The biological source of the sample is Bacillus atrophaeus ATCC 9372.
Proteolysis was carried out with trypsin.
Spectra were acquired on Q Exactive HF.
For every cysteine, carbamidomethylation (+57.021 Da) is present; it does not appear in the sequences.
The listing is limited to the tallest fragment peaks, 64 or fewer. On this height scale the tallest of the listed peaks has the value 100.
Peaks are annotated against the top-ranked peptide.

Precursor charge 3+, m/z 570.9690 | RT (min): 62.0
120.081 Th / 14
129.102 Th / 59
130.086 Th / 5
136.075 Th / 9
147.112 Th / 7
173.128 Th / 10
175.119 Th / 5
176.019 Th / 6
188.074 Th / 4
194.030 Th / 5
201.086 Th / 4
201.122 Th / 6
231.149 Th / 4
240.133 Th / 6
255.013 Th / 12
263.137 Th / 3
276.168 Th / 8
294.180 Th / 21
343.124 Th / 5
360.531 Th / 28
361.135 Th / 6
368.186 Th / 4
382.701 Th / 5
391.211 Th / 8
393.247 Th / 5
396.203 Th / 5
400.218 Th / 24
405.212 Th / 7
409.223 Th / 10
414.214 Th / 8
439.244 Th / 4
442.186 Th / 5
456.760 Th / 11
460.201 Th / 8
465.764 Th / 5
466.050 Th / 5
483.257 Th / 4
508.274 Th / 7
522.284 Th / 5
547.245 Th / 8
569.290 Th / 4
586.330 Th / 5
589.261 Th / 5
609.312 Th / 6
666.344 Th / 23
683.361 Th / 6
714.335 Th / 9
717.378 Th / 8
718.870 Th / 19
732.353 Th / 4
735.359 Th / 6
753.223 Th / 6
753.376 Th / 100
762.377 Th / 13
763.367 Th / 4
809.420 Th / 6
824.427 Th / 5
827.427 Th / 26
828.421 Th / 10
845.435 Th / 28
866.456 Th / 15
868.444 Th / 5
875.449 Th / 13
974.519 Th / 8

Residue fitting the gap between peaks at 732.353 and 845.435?
The observed gap, 113.082, agrees with the residue mass of leucine or isoleucine (L/I), 113.084.

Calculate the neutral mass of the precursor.
From (m/z − 1.00728) × 3 we get 1709.885 Da.

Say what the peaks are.
147.112: y1 +K; 294.180: y2 +F; 393.247: y3 +V; 508.274: y4 +D; 666.344: y6 +GT; 753.376: y7 +S; 866.456: y8 +I; 732.353: b7; 845.435: b8 +L; 129.102: y1-H2O; 130.086: y1-NH3; 735.359: y7-H2O; 368.186: y7-H2O++; 718.870: y14-NH3++; 240.133: b2-H2O; 483.257: b4-H2O; 714.335: b7-H2O; 827.427: b8-H2O; 414.214: b8-H2O++; 173.128: internal SL-CO; 201.122: internal SL; 361.135: internal SGTD; 120.081: Imm-F

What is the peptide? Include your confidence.
EKDKGSSLISGTDVFK, probability 99%
Probable co-eluting peptide: FKAEVYVLSKEEGGR (3+), giving 175.119: y1; 276.168: b2; 547.245: y5; 762.377: y7; 875.449: y8; 974.519: y9